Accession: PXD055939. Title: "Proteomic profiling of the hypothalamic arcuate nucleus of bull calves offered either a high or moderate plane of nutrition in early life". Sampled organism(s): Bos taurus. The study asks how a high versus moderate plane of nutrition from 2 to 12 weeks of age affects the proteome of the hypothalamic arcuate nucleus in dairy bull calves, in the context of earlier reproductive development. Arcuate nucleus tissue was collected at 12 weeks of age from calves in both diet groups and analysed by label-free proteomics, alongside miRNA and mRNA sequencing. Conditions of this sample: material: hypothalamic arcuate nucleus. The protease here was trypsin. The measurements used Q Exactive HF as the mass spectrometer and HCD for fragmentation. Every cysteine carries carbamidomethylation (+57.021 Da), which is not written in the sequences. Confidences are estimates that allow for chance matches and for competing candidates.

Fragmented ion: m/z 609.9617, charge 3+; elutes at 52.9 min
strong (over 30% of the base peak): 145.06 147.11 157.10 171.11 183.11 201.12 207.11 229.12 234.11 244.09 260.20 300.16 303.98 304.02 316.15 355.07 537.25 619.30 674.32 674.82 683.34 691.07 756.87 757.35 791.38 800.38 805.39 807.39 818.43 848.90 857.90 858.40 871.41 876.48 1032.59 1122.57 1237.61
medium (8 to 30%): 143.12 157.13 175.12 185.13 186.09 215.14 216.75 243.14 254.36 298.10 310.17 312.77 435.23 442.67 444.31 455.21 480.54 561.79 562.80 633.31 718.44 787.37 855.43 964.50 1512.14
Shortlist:
1. LDSFQDTGMDHHALLK [0.99]
Modifications: none | Formula: C79H122N22O26S | Monoisotopic mass: 1826.8621 Da | Explained intensity: 41% | Bonds covered: 11 of 15 | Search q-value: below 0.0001 | Protein's organism: Bos taurus | Order taken from the database: T7-G8, M9-D10, A13-L14
Labelled peaks:
147.11: y_1
201.12: a_2
229.12: b_2
260.20: y_2
316.15: b_3
444.31: y_4
561.79: y_10 2+
619.30: y_11 2+
674.32: y_12-H2O 2+
674.82: y_12-NH3 2+
683.34: y_12 2+
718.44: y_6
756.87: y_13 2+
791.38: y_14-H2O 2+
800.38: y_14 2+
848.90: y_15-H2O 2+
857.90: y_15 2+
858.40: y_15 2+ isotope
964.50: y_8
1122.57: y_10
1237.61: y_11